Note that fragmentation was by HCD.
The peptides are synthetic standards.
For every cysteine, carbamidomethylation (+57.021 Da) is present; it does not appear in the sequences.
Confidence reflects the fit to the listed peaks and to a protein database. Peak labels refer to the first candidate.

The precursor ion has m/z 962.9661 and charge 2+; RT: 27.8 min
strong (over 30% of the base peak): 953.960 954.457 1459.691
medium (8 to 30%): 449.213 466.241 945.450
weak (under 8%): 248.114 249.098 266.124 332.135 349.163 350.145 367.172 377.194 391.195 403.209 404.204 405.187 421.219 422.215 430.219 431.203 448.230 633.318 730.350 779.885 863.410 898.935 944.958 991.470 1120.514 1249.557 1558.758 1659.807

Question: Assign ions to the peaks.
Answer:
b2-18	248.114
b2-17	249.098
b2	266.124
b3-18	349.163
b3-17	350.145
b3	367.172
y3	391.195
b4-18	448.230
b4-17	449.213
b4	466.241
y5	633.318
y12^2+	730.350
y13^2+	779.885
y7	863.410
y15^2+	898.935
parent-18^2+	953.960
parent-17^2+	954.457
y8	991.470
y9	1120.514
y10	1249.557
y12	1459.691
y13	1558.758
y14	1659.807

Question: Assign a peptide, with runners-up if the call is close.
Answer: QHTVPLEEQTELESER
Match confidence: confident
Alternative assignments: n/a

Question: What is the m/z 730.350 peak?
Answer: At m/z 730.350 the ion is y12^2+, which denotes the last 12 residues (PLEEQTELESER), charge 2+.

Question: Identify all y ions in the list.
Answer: y3, y5, y7, y8, y9, y10, y12, y13, y14 and y15.

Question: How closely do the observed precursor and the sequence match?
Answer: The error is +0.1 ppm, given a calculated m/z of 962.9660.

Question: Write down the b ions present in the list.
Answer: b2, b3 and b4.